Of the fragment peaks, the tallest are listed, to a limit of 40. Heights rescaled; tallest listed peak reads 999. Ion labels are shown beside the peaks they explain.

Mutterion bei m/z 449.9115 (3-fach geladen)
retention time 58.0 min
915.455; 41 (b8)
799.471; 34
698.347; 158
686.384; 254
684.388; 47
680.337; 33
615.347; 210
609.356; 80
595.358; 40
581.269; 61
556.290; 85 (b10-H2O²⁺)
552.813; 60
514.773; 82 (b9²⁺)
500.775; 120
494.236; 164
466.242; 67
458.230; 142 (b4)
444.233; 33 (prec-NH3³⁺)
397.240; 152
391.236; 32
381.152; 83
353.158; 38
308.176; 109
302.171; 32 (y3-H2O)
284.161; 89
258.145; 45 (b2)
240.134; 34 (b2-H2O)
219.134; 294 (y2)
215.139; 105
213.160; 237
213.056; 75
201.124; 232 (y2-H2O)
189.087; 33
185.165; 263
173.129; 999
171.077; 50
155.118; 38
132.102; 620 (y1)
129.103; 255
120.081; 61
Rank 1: KEAERDVSLTSL
ID confidence: very strong
Molecular formula: C56H98N16O22
Calculated mass: 1346.7042 Da
Mass error: +6.3 ppm
Intensity explained: 29%
Cleavages seen: 6 of 11
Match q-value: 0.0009
Protein match: Gem-associated protein 4 (GEMIN4, P57678)
Order not shown by the fragments: K1-E2, A3-E4, R5-S8

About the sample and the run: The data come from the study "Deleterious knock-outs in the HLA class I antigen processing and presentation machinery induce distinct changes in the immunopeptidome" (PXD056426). The sample material stems from Homo sapiens. Experimental condition: strain: HAP1; material: cultured cells; extract: HLA class I immunopeptides (W6/32 immunoprecipitation). The analysis was done without digesting the sample with a protease. Instrument: Q Exactive HF; fragmentation: HCD.